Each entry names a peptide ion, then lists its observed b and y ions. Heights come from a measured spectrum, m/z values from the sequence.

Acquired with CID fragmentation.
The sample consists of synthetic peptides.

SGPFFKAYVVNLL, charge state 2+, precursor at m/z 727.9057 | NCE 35
1210.625,100 [b11] 1096.583,240 [b10] 1066.630,30 [y9] 997.514,180 [b9]
919.561,30 [y8] 898.446,370 [b8] 791.466,10 [y7] 735.382,20 [b7]
684.390,30 [y12 2+] 664.345,80 [b6] 662.358,1000 [b12 2+] 655.879,50 [y11 2+]
607.353,20 [y10 2+] 605.816,590 [b11 2+] 557.366,230 [y5] 548.795,50 [b10 2+]
536.250,50 [b5] 533.818,10 [y9 2+] 499.261,30 [b9 2+] 458.297,50 [y4]
389.182,30 [b4] 359.229,50 [y3] 245.186,30 [y2]

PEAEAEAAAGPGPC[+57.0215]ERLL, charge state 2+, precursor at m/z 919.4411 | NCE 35
1611.780,20 [y16] 1540.742,20 [y15] 1437.595,30 [b15] 1411.700,70 [y14]
1340.663,90 [y13] 1308.552,20 [b14] 1211.620,210 [y12] 1140.583,330 [y11]
1069.546,490 [y10] 1051.469,60 [b12] 998.509,1000 [y9] 994.448,10 [b11]
941.487,650 [y8] 897.395,220 [b10] 870.915,30 [y17 2+] 853.894,330 [b17 2+]
844.435,140 [y7] 840.373,470 [b9] 806.393,40 [y16 2+] 797.352,170 [b16 2+]
787.413,120 [y6] 769.336,230 [b8] 698.299,150 [b7] 690.360,20 [y5]
670.835,30 [y13 2+] 627.262,120 [b6] 530.330,20 [y4] 498.219,80 [b5]
427.182,100 [b4] 401.287,50 [y3] 298.140,40 [b3]

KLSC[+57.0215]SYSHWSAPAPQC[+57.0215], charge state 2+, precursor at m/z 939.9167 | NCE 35
1750.731,10 [y15] 1637.647,40 [y14] 1572.726,10 [b14] 1550.615,20 [y13]
1475.674,860 [b13] 1404.636,40 [b12] 1390.584,30 [y12] 1307.584,1000 [b11]
1303.552,20 [y11] 1236.547,260 [b10] 1149.515,290 [b9] 1140.489,90 [y10]
1053.457,60 [y9] 963.435,150 [b8] 916.398,150 [y8] 875.869,80 [y15 2+]
850.896,700 [b15 2+] 826.376,50 [b7] 819.327,20 [y14 2+] 786.867,50 [b14 2+]
739.344,60 [b6] 738.340,90 [b13 2+] 730.319,90 [y7] 654.296,20 [b11 2+]
643.287,190 [y6] 576.281,20 [b5] 572.250,520 [y5] 489.249,10 [b4]
475.197,50 [y4] 404.160,710 [y3]

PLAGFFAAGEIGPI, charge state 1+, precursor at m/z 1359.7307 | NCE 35
1228.636,60 [b13] 1149.594,10 [y12] 1131.583,460 [b12] 1074.562,1000 [b11]
1021.535,10 [y10] 961.478,760 [b10] 874.467,30 [y9] 832.435,50 [b9]
775.414,170 [b8] 727.398,30 [y8] 704.377,60 [b7] 633.340,20 [b6]

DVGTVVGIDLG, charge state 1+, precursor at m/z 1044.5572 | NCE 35
969.525,1000 [b10] 929.530,20 [y10] 856.441,330 [b9] 830.462,50 [y9]
773.440,50 [y8] 741.414,320 [b8] 672.393,20 [y7] 628.330,50 [b7]
573.324,100 [y6] 571.309,100 [b6] 472.240,30 [b5]

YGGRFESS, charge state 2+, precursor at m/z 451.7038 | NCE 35
797.358,250 [b7] 739.337,340 [y7] 710.326,700 [b6] 682.315,330 [y6]
625.294,20 [y5] 581.283,90 [b5] 469.193,20 [y4] 434.215,1000 [b4]
399.182,720 [b7 2+] 370.172,40 [y7 2+] 355.666,100 [b6 2+] 341.661,40 [y6 2+]
322.124,10 [y3] 278.114,20 [b3] 221.092,160 [b2] 193.082,270 [y2]

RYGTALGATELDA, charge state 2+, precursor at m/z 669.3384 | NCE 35
1133.595,210 [b11] 1020.511,350 [b10] 1018.505,10 [y11] 891.468,200 [b9]
860.436,50 [y9] 790.421,460 [b8] 789.399,110 [y8] 719.383,70 [b7]
676.315,30 [y7] 662.362,160 [b6] 624.815,1000 [b12 2+] 619.293,50 [y6]
567.301,430 [b11 2+] 549.278,200 [b5] 548.256,170 [y5] 510.759,400 [b10 2+]
478.241,60 [b4] 447.209,50 [y4] 446.238,30 [b9 2+] 395.714,70 [b8 2+]
320.172,10 [b2] 318.166,80 [y3] 205.082,30 [y2]

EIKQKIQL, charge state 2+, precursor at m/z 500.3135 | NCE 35
868.525,30 [b7] 757.493,130 [y6] 740.466,100 [b6] 629.398,270 [y5]
627.382,60 [b5] 435.792,1000 [y7 2+] 434.766,650 [b7 2+] 379.250,410 [y6 2+]
373.245,60 [y3] 371.229,40 [b3] 315.203,20 [y5 2+] 260.160,110 [y2]
243.134,150 [b2]

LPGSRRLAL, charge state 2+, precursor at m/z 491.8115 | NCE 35
772.479,10 [y7] 472.324,20 [y4] 435.269,1000 [y8 2+] 426.264,740 [b8 2+]
390.746,20 [b7 2+] 386.743,20 [y7 2+] 358.232,20 [y6 2+] 334.204,40 [b6 2+]
211.144,10 [b2]

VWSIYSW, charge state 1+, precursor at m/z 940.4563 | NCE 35
841.388,72 [y6] 736.366,1000 [b6] 655.309,337 [y5] 649.334,807 [b5]
568.277,133 [y4] 486.271,229 [b4] 455.193,217 [y3] 373.187,96 [b3]
292.129,48 [y2] 286.155,60 [b2]

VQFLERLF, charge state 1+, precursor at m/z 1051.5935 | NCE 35
952.525,60 [y7] 886.515,490 [b7] 824.466,140 [y6] 773.430,1000 [b6]
677.398,70 [y5] 617.329,80 [b5] 564.314,30 [y4] 488.287,40 [b4]
435.271,270 [y3] 375.203,90 [b3]

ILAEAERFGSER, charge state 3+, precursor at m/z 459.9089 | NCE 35
632.818,130 [y11 2+] 576.276,1000 [y10 2+] 540.757,70 [y9 2+] 476.236,40 [y8 2+]
440.717,10 [y7 2+] 427.255,10 [b4] 227.175,90 [b2]

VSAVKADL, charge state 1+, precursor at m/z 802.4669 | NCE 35
703.398,30 [y7] 671.372,1000 [b7] 616.366,90 [y6] 556.345,780 [b6]
545.329,230 [y5] 485.308,130 [b5] 446.261,350 [y4] 357.213,280 [b4]
258.145,80 [b3]